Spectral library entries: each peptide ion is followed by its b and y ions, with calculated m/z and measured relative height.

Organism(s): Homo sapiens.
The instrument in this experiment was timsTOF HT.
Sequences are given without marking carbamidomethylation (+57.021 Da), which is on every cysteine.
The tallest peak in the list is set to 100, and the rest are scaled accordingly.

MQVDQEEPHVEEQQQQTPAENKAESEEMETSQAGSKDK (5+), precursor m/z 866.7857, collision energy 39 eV
260.1064/71(b2) 461.2354/14(y9²⁺) 474.2017/23(b4) 720.3196/48(y13²⁺) 733.3839/16(y7) 820.4159/14(y8) 854.3676/25(b14²⁺) 860.3455/34(b7)
918.3969/73(b15²⁺) 921.4636/17(y9) 1049.4657/35(y19²⁺) 1133.5106/18(y21²⁺) 1184.0344/100(y22²⁺)

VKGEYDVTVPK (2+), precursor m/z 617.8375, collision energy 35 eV
244.1656/100(y2) 543.3501/17(y5) 577.2980/12(b5) 658.3770/23(y6) 692.3250/21(b6) 821.4404/45(y7) 892.4411/66(b8) 950.4829/41(y8)
991.5095/28(b9) 1007.5044/24(y9)

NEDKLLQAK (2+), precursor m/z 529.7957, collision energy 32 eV
244.0928/37(b2) 359.1198/64(b3) 459.2926/100(y4) 572.3766/45(y5) 700.4716/24(y6) 815.4985/28(y7) 841.4414/18(b7) 944.5411/19(y8)

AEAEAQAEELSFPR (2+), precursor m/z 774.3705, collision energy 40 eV
201.0870/28(b2) 272.1241/100(b3) 272.1717/12(y2) 401.1667/18(b4) 419.2401/50(y3) 472.2038/75(b5) 506.2722/37(y4) 600.2624/46(b6)
619.3562/29(y5) 671.2995/25(b7) 748.3988/50(y6) 800.3421/21(b8) 877.4414/47(y7) 929.3847/11(b9) 948.4785/95(y8) 1042.4688/10(b10)
1076.5371/37(y9) 1129.5007/6(b11) 1147.5742/11(y10) 1276.5692/14(b12) 1276.6168/8(y11) 1347.6539/9(y12)

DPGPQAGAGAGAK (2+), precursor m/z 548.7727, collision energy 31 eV
367.1612/17(b4) 495.2198/100(b5) 566.2569/72(b6) 602.3256/48(y8) 694.3155/30(b8) 751.3370/31(b9)

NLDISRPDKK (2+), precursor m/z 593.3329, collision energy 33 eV
275.2078/40(y2) 343.1612/100(b3) 456.2453/57(b4) 487.2875/100(y4) 643.3886/58(y5) 699.3784/71(b6) 730.4206/60(y6) 843.5047/45(y7)
911.4581/71(b8) 958.5316/69(y8)

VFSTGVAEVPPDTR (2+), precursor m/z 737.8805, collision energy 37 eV
585.2991/44(y5) 684.3675/86(y6) 813.4101/57(y7) 884.4472/100(y8) 890.4618/71(b9) 983.5156/79(y9) 1040.5371/82(y10)

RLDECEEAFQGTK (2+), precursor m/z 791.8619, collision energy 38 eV
305.1819/41(y3) 385.2194/37(b3) 580.3090/22(y5) 674.2927/37(b5) 803.3352/13(b6) 932.3778/100(b7) 1150.4834/38(b9) 1313.5314/11(y11)

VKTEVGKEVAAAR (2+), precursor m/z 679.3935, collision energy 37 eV
329.2183/42(b3) 388.2303/88(y4) 458.2609/96(b4) 487.2987/67(y5) 557.3293/56(b5) 614.3508/46(b6) 616.3413/99(y6) 742.4457/53(b7)
744.4363/48(y7) 801.4577/61(y8) 871.4883/22(b8) 900.5261/100(y9) 1029.5687/51(y10) 1112.6310/65(b11) 1130.6165/70(y11)